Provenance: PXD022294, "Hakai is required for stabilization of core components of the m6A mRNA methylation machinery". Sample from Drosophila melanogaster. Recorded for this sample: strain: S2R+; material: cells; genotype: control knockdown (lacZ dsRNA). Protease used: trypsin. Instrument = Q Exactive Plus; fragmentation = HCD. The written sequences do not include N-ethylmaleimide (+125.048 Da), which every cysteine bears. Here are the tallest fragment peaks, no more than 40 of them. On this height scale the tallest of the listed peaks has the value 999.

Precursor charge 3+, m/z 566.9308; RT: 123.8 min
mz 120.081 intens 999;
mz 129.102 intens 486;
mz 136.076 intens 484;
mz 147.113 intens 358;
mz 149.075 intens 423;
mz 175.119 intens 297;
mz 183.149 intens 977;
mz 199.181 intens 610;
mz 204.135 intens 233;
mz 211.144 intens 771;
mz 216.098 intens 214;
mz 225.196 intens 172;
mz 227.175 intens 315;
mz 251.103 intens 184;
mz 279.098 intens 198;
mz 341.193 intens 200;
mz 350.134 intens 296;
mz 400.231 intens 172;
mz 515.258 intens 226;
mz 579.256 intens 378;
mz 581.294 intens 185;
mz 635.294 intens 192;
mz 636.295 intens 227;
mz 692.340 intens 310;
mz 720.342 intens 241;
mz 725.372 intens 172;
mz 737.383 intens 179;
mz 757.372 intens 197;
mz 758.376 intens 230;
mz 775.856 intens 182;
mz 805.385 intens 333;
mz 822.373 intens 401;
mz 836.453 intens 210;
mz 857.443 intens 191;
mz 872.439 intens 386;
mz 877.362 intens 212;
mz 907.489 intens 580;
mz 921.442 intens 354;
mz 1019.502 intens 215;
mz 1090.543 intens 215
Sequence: MQDYAAFFQQQHGK [90%]
Mods: none
Backbone bonds with an ion: 9 of 13
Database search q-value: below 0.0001
Protein: MPN domain-containing protein CG4751 (CG4751, Q9VKJ1)
Residues: 1221-1234
Neutral mass: 1697.771 Da
Residues the ladder does not order: M1-Q2, D3-Y4
Annotated peaks: 147.113 -> y1, 204.135 -> y2, 341.193 -> y3, 725.372 -> y6, 872.439 -> y7, 1019.502 -> y8, 1090.543 -> y9, 581.294 -> y10 2+, 720.342 -> y12 2+, 129.102 -> y1-H2O, 775.856 -> y13-NH3 2+, 350.134 -> internal DYA, 120.081 -> imm F, 136.076 -> imm Y